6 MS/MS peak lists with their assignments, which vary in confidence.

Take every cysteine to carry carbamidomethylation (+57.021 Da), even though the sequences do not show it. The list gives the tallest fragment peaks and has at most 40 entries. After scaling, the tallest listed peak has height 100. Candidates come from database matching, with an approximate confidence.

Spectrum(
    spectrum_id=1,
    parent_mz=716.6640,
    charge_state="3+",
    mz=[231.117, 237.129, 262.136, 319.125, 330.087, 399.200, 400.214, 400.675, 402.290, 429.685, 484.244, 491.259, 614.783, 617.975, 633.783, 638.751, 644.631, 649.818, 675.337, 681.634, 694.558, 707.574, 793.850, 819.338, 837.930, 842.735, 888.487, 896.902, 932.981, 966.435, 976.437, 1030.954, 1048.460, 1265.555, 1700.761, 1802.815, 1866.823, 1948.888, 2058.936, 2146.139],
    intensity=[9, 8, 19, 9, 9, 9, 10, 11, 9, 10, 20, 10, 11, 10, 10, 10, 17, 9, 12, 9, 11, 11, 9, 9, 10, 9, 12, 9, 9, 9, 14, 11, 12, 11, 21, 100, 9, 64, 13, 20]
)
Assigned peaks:
262.136  y2
649.818  b11++
966.435  y15-NH3++
1265.555  y9
1700.761  b14
1948.888  y15
2058.936  y16-H2O
Putative IDs:
- AQFTAQVHHFMELCWDK (fairly high)
Theoretical neutral mass: 2146.9717 Da; Mass error: -0.7 ppm; Share of listed intensity explained: 25%; Species: Mus musculus

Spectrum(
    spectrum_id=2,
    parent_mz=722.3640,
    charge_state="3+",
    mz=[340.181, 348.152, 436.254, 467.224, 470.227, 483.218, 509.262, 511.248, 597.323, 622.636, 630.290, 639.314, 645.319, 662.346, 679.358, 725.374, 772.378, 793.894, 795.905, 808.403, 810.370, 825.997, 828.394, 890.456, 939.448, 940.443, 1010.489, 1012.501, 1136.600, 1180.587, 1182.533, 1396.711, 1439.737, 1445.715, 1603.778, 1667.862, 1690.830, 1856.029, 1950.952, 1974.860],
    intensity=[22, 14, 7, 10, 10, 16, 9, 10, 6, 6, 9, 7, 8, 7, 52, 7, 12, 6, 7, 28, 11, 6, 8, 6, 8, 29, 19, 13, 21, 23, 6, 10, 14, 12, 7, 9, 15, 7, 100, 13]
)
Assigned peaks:
340.181  y6++
348.152  int PYS
470.227  y8++
662.346  y6-NH3
679.358  y6
793.894  y14-NH3++
808.403  y7
939.448  y8
1010.489  y9
1180.587  y11
1603.778  y14
1690.830  y15
1950.952  y17
Putative IDs:
- TLPYSYFLGIAMEPHQAAR (fairly high)
Theoretical neutral mass: 2164.0775 Da; Mass error: -3.4 ppm; Share of listed intensity explained: 53%; Species: Mus musculus

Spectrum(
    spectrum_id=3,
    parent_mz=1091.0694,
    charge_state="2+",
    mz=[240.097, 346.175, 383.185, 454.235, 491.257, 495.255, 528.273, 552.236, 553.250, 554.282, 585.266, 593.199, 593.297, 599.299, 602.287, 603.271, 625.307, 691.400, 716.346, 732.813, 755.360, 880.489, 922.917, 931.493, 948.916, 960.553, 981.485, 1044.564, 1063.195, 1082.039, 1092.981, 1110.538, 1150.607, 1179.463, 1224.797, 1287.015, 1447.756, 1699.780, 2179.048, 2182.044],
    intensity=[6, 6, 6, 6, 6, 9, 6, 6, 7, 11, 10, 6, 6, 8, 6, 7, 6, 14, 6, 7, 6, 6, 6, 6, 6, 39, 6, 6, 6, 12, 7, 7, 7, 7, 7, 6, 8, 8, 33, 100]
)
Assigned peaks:
603.271  b6-H2O
691.400  y6
960.553  y9
1447.756  y14
Putative IDs:
- STTISMITGDTIPTAGQVFLK (low)

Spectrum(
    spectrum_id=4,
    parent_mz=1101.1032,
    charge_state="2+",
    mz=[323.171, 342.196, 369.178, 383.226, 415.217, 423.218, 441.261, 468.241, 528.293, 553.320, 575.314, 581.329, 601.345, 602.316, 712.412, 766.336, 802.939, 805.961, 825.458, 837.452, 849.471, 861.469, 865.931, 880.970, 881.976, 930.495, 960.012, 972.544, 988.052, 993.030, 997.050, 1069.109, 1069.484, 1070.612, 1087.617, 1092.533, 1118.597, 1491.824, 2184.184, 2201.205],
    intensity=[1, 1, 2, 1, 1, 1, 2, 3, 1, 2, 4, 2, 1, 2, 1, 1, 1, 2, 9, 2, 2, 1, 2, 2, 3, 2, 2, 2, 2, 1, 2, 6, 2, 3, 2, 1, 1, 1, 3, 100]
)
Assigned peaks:
342.196  b3
528.293  b5
575.314  y5
581.329  b6-H2O
712.412  b7
825.458  y7
837.452  y14++
880.970  y15++
930.495  y16++
972.544  b9
Putative IDs:
- DLIVSALM(+15.99)LIQYHLTQQAK (fairly high)
Theoretical neutral mass: 2200.1926 Da; Mass error: -0.3 ppm; Share of listed intensity explained: 14%

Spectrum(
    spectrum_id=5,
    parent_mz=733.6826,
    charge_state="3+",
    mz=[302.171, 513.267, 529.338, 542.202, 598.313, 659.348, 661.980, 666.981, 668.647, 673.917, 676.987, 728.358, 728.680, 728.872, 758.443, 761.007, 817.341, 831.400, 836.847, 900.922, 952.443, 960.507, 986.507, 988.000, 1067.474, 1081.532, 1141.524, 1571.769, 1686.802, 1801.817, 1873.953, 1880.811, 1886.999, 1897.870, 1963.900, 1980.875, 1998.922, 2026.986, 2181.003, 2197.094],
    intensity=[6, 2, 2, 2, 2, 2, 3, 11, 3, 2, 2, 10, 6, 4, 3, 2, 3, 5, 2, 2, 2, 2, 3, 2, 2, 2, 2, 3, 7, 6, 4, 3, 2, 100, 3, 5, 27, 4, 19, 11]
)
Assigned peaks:
302.171  b3
666.981  y17+++
831.400  y7
900.922  y15++
1897.870  y16
1998.922  y17
Putative IDs:
- SLTPDDDVFQHLAYTYASR (fairly high)
Theoretical neutral mass: 2198.0280 Da; Mass error: -0.9 ppm; Share of listed intensity explained: 53%; Species: Mus musculus

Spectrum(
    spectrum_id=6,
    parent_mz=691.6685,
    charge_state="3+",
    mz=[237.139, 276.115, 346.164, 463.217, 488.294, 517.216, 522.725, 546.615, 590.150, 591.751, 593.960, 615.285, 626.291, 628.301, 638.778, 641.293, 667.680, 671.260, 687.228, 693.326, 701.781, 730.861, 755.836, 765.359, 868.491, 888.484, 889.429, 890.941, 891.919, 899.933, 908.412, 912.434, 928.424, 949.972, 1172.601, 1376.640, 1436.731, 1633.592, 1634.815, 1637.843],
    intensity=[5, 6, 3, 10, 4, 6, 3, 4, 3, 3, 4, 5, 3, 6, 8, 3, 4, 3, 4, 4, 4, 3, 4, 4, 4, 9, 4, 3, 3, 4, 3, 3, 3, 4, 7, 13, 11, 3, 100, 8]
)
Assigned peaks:
276.115  b3
463.217  int TYPT
888.484  y7
890.941  y14-NH3++
949.972  y15++
1172.601  y9
1436.731  y11
1634.815  y13
Putative IDs:
- SSTYPTYTFHDREEVIK (fairly high)
Theoretical neutral mass: 2071.9851 Da; Mass error: -0.7 ppm; Share of listed intensity explained: 52%; Species: Mus musculus

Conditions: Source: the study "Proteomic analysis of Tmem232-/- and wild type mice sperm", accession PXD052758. The sample originates from Mus musculus. Peptides were produced with trypsin as the protease. What were the spectra measured on? timsTOF Pro. Fragment peaks have been charge-reduced to 1+ wherever their charge could be determined.